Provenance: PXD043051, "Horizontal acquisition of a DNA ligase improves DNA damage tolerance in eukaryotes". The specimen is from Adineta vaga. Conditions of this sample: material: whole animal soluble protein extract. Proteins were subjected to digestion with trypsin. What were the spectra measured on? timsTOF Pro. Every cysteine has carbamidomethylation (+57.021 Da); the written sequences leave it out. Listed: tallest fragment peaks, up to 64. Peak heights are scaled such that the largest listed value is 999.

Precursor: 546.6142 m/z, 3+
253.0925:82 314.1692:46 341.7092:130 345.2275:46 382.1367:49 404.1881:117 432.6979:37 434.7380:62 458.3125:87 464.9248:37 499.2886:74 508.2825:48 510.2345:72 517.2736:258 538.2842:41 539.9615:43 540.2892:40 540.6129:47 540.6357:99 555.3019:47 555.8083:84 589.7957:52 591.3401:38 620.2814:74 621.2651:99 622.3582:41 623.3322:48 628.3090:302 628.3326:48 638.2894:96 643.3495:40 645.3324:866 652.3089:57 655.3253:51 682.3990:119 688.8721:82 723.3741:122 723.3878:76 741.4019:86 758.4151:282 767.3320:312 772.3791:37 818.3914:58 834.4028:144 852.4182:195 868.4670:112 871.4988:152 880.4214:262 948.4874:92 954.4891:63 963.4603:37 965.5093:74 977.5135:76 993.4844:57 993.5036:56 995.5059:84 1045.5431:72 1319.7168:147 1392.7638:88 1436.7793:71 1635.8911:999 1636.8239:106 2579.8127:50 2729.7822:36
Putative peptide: DHEKQELIQLNDR, 0.99
Mass error: +2.4 ppm
Intensity explained: 46%
Precursor neutral mass: 1636.821 Da
Fragment matches:
404.1881  y3 +NDR
517.2736  y4 +L
645.3324  y5 +Q
758.4151  y6 +I
871.4988  y7 +L
253.0925  b2 +DH
382.1367  b3 +E
510.2345  b4 +K
638.2894  b5 +Q
767.3320  b6 +E
880.4214  b7 +L
993.5036  b8 +I
628.3090  y5-NH3
620.2814  b5-H2O
621.2651  b5-NH3
852.4182  a7
965.5093  a8
540.6129  prec-H2O+++
499.2886  int. KQEL